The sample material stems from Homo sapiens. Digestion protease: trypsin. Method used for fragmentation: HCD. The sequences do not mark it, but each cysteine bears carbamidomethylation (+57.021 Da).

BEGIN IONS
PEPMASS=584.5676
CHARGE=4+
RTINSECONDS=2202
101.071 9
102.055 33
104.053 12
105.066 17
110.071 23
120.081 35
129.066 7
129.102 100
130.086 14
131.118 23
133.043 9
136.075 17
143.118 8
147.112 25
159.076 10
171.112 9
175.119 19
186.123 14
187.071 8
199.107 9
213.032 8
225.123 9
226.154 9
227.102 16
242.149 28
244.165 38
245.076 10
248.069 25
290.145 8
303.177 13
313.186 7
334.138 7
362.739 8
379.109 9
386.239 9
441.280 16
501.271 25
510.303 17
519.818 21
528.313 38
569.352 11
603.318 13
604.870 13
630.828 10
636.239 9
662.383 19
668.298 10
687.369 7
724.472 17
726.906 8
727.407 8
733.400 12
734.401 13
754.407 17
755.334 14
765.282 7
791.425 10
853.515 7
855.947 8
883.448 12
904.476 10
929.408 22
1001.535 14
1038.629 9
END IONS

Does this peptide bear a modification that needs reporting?
No modification to report.

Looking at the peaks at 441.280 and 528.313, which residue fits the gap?
Gap of 87.033 observed, consistent with residue mass 87.032 for serine (S).

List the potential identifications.
KAGLASPEEEDAVGKEPLKAAPK
Confidence: 99%

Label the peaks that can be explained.
imm(E) at 102.055, b(3)-18(2+) at 120.081, y(1)-18 at 129.102, y(1)-17 at 130.086, y(1) at 147.112, y(2)-18 at 226.154, int. AGL at 242.149, y(2) at 244.165, b(7)(2+) at 313.186, y(7)(2+) at 362.739, y(4) at 386.239, b(5) at 441.280, b(6)-18 at 510.303, y(10)(2+) at 519.818, b(6) at 528.313, y(11)(2+) at 569.352, y(17)(3+) at 603.318, y(12)(2+) at 604.870, y(13)(2+) at 662.383, y(7) at 724.472, y(14)(2+) at 726.906, y(14)(2+) iso1 at 727.407, b(8) at 754.407, y(15)(2+) at 791.425, y(8) at 853.515, y(16)(2+) at 855.947, b(9) at 883.448, y(17)(2+) at 904.476, y(10) at 1038.629

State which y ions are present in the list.
y1, y2, y4, y7, y8, y10, y11, y12, y13, y14, y15, y16 and y17.

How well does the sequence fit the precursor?
Computed m/z 584.5680, giving -0.8 ppm error.